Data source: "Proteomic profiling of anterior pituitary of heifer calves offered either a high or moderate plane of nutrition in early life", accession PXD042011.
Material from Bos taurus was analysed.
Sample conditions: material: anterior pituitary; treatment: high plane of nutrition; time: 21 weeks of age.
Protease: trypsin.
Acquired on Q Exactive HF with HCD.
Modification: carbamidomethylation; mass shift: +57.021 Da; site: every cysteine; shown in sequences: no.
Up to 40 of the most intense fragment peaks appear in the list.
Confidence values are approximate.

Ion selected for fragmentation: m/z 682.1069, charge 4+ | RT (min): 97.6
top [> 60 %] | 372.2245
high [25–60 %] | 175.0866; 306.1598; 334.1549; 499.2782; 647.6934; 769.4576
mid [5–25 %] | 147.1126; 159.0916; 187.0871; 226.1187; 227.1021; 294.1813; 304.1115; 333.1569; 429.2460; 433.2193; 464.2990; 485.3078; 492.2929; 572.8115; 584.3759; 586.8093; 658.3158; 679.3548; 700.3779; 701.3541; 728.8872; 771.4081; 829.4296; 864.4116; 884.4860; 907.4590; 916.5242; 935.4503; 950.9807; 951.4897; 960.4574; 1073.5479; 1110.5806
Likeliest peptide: FWVLAAHPNLNLFAAGHDGGMIVFK, probability 0.60
Peak annotations: 147.1126: y1+; 159.0916: immonium W; 294.1813: y2+; 306.1598: a2+; 334.1549: b2+; 433.2193: b3+; 950.9807: y18++; 951.4897: y18++ iso1
Apparently also in the isolation window: RHPYFYAPELLYYANK, charge 3, m/z 682.35; its peaks: 658.3158: y5+; 701.3541: b5+; 864.4116: b6+; 884.4860: y7+; 935.4503: b7+; 1110.5806: y9+